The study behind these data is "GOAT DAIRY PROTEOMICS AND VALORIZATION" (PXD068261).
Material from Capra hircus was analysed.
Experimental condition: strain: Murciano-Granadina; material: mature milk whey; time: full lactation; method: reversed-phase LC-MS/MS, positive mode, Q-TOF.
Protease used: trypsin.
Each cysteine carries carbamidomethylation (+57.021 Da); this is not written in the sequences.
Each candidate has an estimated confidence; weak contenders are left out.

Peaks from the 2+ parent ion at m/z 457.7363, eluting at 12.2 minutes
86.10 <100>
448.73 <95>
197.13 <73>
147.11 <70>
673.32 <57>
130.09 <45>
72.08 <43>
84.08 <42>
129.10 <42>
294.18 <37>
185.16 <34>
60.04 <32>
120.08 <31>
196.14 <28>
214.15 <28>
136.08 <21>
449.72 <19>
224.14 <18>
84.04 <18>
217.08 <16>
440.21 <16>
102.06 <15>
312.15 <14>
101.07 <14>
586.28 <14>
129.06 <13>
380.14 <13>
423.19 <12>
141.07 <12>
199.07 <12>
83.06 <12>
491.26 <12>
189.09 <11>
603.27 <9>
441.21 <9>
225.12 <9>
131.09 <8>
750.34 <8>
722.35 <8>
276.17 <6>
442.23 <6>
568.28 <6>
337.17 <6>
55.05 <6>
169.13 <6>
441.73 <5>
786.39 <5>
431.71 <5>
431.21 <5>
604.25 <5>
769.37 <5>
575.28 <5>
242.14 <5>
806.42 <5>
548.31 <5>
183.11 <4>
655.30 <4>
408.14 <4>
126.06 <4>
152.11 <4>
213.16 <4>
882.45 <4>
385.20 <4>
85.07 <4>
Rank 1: QLSEYFK [99%]
Modified residues: none | Formula: C43H63N9O13 | Mass error: +3.8 ppm | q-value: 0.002 | Precursor neutral mass: 913.458 Da | Order not shown by the fragments: E4-Y5
Identified fragments: Imm-L/I 86.10, precursor-H2O++ 448.73, y1+ 147.11, y5+ 673.32, y1-NH3+ 130.09, Imm-K-NH3 84.08, y1-H2O+ 129.10, y2+ 294.18, Imm-S 60.04, Imm-F 120.08, a2+ 214.15, Imm-Y 136.08, b2-H2O+ 224.14, Imm-E-H2O 84.04, SE internal 217.08, b4-H2O+ 440.21, Imm-E 102.06, b3-NH3+ 312.15, a1+ 101.07, y4+ 586.28, SEY internal 380.14, SE-CO internal 189.09, b5-H2O+ 603.27, b2-NH3+ 225.12, b6-H2O+ 750.34, y4-H2O+ 568.28, y5++ 337.17, y6+ 786.39, b5-NH3+ 604.25, y6-NH3+ 769.37, b2+ 242.14, y5-H2O+ 655.30, y6-NH3++ 385.20